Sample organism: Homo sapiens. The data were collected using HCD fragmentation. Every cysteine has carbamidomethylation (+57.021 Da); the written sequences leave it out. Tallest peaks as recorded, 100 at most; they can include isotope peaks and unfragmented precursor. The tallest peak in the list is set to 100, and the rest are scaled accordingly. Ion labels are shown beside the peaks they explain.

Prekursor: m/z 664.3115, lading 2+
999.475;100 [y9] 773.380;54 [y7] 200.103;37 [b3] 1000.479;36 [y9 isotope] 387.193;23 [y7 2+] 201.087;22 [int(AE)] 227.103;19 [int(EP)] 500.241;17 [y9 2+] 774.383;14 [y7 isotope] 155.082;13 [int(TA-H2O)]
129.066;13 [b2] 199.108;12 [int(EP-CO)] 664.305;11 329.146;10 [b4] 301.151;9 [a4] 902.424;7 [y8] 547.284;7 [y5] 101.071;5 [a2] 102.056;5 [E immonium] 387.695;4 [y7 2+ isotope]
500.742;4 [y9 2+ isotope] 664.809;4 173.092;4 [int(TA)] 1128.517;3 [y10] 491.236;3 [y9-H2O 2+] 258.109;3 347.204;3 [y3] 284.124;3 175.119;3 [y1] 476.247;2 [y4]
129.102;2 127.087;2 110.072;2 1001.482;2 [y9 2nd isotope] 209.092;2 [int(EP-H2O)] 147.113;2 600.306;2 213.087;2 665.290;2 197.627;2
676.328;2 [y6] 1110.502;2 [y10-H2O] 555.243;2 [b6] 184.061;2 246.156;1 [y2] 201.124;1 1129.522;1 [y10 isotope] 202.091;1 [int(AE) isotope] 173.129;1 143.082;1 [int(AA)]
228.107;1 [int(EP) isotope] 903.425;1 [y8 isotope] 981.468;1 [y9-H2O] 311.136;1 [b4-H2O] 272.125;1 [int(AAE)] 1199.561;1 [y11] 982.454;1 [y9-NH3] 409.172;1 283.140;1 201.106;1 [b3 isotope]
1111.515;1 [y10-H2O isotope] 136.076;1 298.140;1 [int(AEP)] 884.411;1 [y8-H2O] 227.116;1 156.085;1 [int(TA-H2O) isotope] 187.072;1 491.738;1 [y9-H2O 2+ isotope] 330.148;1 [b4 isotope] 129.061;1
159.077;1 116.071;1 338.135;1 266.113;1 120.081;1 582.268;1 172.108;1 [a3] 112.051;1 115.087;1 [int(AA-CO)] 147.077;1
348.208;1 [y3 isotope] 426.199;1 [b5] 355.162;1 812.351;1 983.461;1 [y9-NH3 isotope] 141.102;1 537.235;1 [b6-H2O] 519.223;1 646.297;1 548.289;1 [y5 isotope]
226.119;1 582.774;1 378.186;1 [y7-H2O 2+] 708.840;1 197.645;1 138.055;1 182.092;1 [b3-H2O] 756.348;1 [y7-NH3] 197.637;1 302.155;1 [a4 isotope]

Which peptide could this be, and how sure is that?
GAAEPEPEAETAR - 99%

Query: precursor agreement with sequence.
Theoretical m/z = 664.3099, thus error = +2.5 ppm.